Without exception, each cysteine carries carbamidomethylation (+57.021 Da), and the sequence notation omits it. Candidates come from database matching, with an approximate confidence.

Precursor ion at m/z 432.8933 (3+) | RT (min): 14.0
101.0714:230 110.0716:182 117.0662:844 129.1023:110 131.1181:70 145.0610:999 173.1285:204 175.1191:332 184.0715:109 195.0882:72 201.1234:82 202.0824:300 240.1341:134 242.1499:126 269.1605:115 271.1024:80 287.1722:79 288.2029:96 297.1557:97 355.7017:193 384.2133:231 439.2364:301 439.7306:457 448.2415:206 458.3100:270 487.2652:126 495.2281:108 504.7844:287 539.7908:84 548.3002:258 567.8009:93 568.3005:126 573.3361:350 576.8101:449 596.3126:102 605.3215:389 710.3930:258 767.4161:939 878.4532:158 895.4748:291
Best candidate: SGGSLQGHDAVLR 0.99
Modified residues: none; Calculated mass: 1295.6582 Da; Share of listed intensity explained: 92%; Backbone bonds with an ion: 11 of 12; Protein: Neuroguidin (NGDN, Q8NEJ9); Position in protein: 76-88; Measured neutral mass: 1295.658 Da; Stretches of unproven order: A10-V11
Peak identities: 145.06 -> b2 | 767.42 -> y7 | 117.07 -> a2 | 439.73 -> y8-NH3(2+) | 576.81 -> y11(2+) | 605.32 -> y12(2+) | 573.34 -> y5 | 175.12 -> y1 | 439.24 -> y8-H2O(2+) | 202.08 -> b3 | 895.47 -> y8 | 504.78 -> y9(2+) | 458.31 -> y4 | 710.39 -> y6 | 548.30 -> y10(2+) | 384.21 -> y7(2+) | 101.07 -> Q immonium | 448.24 -> y8(2+) | 173.13 -> internal SL-CO | 355.70 -> y6(2+) | 110.07 -> H immonium | 878.45 -> y8-NH3 | 568.30 -> y11-NH3(2+) | 242.15 -> internal LQ | 184.07 -> b3-H2O | 596.31 -> y12-H2O(2+) | 288.20 -> y2 | 567.80 -> y11-H2O(2+) | 539.79 -> y10-NH3(2+) | 201.12 -> internal SL | 271.10 -> b4-H2O | 287.17 -> y5(2+) | 195.09 -> internal GH

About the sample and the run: The analysed material came from Homo sapiens. Recorded for this sample: run type: fraction series; strain: Hep3B; material: cells; health: hepatocellular carcinoma; method: Q Exactive, data-dependent LC-MS/MS; fraction: fraction 23. The experiment used HCD for fragmentation.